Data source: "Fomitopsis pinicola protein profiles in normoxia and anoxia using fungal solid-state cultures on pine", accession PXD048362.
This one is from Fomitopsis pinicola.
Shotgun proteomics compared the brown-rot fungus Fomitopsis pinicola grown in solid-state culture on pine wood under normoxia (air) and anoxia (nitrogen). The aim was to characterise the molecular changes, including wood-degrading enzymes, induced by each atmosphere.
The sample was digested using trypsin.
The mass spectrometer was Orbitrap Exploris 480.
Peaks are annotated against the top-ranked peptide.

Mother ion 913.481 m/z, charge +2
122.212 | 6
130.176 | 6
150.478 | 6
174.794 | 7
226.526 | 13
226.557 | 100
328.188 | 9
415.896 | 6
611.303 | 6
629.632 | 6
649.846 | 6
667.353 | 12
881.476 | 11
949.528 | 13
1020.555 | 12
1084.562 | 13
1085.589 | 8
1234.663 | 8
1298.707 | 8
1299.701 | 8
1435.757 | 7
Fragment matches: 667.353 is y5 | 1084.562 is y9 | 1298.707 is y11 | 649.846 is y11(2+) | 328.188 is b3 | 949.528 is y8-CH4SO | 611.303 is b6-H2O | 881.476 is p-CH4SO(2+) | 1299.701 is y11 iso1
Peptide call: IDVAETLAAM(+15.99)KPTFFR [0.90]
Formula: C83H132N20O24S
Calculated monoisotopic mass: 1824.9444 Da
Explained intensity: 32%
Backbone bonds with an ion: 4 of 15
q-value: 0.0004
Protein: non-reducing end alpha-L-arabinofuranosidase (FOMPIDRAFT_47951, S8DV44)
Observed mass: 1824.947 Da